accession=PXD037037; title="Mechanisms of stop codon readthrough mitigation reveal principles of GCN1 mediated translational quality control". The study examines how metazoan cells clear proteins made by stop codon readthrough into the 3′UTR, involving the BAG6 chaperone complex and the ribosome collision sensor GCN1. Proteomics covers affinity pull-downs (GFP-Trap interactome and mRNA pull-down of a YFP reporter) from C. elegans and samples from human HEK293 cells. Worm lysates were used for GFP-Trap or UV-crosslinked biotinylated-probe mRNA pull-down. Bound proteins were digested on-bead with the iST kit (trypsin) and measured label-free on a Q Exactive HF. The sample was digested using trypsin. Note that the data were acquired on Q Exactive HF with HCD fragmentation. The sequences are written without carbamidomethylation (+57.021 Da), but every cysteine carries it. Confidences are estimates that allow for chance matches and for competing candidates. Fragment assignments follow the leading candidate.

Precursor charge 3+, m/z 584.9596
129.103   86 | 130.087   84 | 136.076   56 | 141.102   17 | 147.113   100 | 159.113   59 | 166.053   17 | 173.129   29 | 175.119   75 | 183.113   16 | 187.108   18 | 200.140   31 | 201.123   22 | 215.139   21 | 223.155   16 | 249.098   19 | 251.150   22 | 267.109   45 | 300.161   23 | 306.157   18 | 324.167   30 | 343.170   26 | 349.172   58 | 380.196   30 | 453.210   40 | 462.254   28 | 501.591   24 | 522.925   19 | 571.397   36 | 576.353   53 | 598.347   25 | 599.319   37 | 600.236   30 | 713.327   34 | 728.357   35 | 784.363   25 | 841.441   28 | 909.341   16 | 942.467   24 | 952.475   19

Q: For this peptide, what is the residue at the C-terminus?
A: Lysine (K).

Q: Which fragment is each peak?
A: 147.113 = y1 +K, 349.172 = y3 +SD, 462.254 = y4 +I, 599.319 = y5 +H, 300.161 = y5^2+, 728.357 = y6 +E, 841.441 = y7 +L, 522.925 = y13^3+, 187.108 = b2 +SV, 324.167 = b3 +H, 453.210 = b4 +E, 713.327 = b6 +M(+15.99)L, 784.363 = b7 +A, 129.103 = y1-18, 130.087 = y1-17, 952.475 = y8-17, 306.157 = b3-18, 159.113 = a2, 173.129 = int IS-28, 183.113 = int IS-18, 201.123 = int IS, 223.155 = int HI-28, 249.098 = int HE-18, 251.150 = int HI, 267.109 = int HE, 380.196 = int LEH

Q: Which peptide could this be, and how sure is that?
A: SVHEM(+15.99)LAQLEHISDK 99%